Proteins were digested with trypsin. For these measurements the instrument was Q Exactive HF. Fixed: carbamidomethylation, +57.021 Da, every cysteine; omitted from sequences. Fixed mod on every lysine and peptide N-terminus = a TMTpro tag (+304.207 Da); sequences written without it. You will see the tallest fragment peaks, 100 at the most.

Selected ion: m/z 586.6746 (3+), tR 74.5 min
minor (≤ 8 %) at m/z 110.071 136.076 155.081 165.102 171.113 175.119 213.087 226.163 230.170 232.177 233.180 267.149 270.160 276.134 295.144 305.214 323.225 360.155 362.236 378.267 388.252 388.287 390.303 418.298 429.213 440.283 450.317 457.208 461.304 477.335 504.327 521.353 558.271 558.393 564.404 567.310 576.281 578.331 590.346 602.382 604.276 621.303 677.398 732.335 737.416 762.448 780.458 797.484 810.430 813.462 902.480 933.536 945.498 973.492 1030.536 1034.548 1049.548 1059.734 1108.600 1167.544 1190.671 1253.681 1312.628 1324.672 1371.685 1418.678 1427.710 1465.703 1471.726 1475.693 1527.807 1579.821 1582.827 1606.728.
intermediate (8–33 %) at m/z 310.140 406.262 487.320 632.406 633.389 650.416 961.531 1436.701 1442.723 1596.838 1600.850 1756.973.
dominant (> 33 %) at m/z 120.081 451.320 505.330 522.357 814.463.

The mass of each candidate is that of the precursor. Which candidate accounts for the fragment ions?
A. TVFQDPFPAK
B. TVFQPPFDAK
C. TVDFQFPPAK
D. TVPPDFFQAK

D fits best.

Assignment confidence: confident
Marked peaks:
120.081,immonium F
213.087,PD internal
226.163,y(1)++
267.149,FF-CO internal
276.134,FQ internal
295.144,FF internal
305.214,cleaved tag
310.140,PPD internal
360.155,PDF internal
378.267,a(1)
406.262,b(1)
451.320,y(1)
457.208,PPDF internal
477.335,a(2)
487.320,b(2)-H2O
505.330,b(2)
522.357,y(2)
602.382,b(3)
604.276,PPDFF internal
632.406,y(3)-H2O
633.389,y(3)-NH3
650.416,y(3)
732.335,PPDFFQ internal
780.458,y(4)-NH3
797.484,y(4)
814.463,b(5)
933.536,a(6)
961.531,b(6)
1108.600,b(7)
1253.681,y(8)